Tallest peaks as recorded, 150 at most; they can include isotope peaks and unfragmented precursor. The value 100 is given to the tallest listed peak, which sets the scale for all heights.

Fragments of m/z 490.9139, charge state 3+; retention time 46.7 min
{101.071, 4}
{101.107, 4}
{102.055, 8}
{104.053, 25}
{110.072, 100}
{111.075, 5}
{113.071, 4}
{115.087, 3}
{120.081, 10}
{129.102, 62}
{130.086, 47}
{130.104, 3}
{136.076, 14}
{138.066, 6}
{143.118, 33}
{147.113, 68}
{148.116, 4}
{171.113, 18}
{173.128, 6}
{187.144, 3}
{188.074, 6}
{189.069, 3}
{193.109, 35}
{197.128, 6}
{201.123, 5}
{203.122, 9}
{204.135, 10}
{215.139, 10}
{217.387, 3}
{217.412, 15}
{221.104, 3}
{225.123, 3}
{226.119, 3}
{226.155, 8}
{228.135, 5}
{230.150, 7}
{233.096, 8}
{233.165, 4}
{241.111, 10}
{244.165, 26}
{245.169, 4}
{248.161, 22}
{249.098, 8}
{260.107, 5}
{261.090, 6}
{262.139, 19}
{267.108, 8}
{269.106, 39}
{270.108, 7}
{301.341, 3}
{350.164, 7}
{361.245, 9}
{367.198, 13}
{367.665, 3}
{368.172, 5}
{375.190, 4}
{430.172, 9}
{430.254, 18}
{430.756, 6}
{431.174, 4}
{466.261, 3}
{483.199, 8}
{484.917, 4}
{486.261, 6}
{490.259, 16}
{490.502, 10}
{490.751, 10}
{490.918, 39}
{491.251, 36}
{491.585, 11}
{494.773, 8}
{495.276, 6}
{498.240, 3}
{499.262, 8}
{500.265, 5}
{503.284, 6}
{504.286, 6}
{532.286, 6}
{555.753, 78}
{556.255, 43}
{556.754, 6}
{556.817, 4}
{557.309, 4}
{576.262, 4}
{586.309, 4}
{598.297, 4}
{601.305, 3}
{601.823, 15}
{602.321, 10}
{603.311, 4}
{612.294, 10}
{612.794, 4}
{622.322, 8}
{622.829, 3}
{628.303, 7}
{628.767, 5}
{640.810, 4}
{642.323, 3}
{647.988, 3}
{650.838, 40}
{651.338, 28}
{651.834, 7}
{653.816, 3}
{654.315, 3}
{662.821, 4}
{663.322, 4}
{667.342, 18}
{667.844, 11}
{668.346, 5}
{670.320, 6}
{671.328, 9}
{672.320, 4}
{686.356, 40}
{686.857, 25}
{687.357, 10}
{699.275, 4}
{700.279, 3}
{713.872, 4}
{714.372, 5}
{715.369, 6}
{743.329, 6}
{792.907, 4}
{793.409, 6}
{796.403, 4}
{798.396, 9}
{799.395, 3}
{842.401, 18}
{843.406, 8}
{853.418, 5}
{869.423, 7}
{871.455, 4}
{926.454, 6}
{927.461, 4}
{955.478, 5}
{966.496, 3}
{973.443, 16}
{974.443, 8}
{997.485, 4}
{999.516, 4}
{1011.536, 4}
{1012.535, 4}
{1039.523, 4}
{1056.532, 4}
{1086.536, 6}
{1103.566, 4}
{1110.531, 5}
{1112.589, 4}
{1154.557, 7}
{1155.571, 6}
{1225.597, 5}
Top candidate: HMVDEIRNDITK (good, 90%)
Formula: C61H103N19O21S
Monoisotopic mass: 1469.7297 Da
Error: -6.6 ppm
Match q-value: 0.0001
Protein: Nesprin-1 (Syne1, Q6ZWR6)
Position in protein: 1165-1176
Protein's organism: Mus musculus
Neutral mass: 1469.720 Da
Fragment assignments: 101.107 imm. K, 102.055 imm. E, 104.053 imm. M, 110.072 imm. H, 111.075 imm. H+i, 129.102 y1-H2O, 130.086 y1-NH3, 130.104 y1-H2O+i, 147.113 y1, 148.116 y1+i, 187.144 int(IT-CO), 197.128 int(IT-H2O), 215.139 int(IT), 230.150 y2-H2O, 241.111 a2, 248.161 y2, 269.106 b2, 270.108 b2+i, 350.164 b3-H2O, 361.245 y3, 368.172 b3, 430.254 y7^2, 430.756 y7^2+i, 483.199 b4, 484.917 prec-H2O^3, 486.261 y8-NH3^2, 490.918 prec^3, 491.251 prec^3+i, 491.585 prec^3+2i, 494.773 y8^2, 495.276 y8^2+i, 498.240 b8^2, 499.262 int(IRND), 500.265 int(IRND)+i, 555.753 b9^2, 556.255 b9^2+i, 556.754 b9^2+2i, 601.823 y10^2, 602.321 y10^2+i, 612.294 b10^2, 612.794 b10^2+i, 653.816 b11-H2O^2, 654.315 b11-H2O^2+i, 662.821 b11^2, 663.322 b11^2+i, 667.342 y11^2, 667.844 y11^2+i, 668.346 y11^2+2i, 1086.536 y9-NH3, 1103.566 y9

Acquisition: The sample is from Mus musculus. Recorded for this sample: strain: C57BL/10J; extract: SDS lysate, MED FASP LysC and trypsin digest. The proteins underwent trypsin digestion. Mass spectrometer Q Exactive HF, fragmentation HCD.